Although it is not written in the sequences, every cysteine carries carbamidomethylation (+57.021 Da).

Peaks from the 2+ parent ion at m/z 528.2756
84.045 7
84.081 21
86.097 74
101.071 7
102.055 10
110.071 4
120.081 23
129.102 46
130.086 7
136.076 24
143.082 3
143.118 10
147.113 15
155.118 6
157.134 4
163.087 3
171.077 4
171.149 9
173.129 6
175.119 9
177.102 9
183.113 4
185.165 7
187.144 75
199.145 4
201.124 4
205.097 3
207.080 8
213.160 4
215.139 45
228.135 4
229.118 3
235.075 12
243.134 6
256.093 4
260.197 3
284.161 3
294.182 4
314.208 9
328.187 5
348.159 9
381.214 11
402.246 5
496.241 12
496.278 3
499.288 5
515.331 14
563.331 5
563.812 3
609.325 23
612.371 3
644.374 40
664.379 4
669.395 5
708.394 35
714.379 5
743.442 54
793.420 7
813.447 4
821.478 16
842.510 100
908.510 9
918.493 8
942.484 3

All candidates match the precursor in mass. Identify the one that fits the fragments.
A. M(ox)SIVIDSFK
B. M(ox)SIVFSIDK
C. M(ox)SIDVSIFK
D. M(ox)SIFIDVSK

A (M(ox)SIVIDSFK).

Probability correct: 0.99
Matched peaks:
y1	147.113
y2	294.182
y3	381.214
y4	496.241
y5	609.325
y6	708.394
y7	821.478
y8	908.510
b2	235.075
b3	348.159
y1-H2O	129.102
y1-NH3	130.086
b2-CH4SO	171.077
b3-CH4SO	284.161
a2	207.080
precursor-CH4SO 2+	496.278
internal-VID	328.187
immonium K-NH3	84.081
immonium L/I	86.097
immonium F	120.081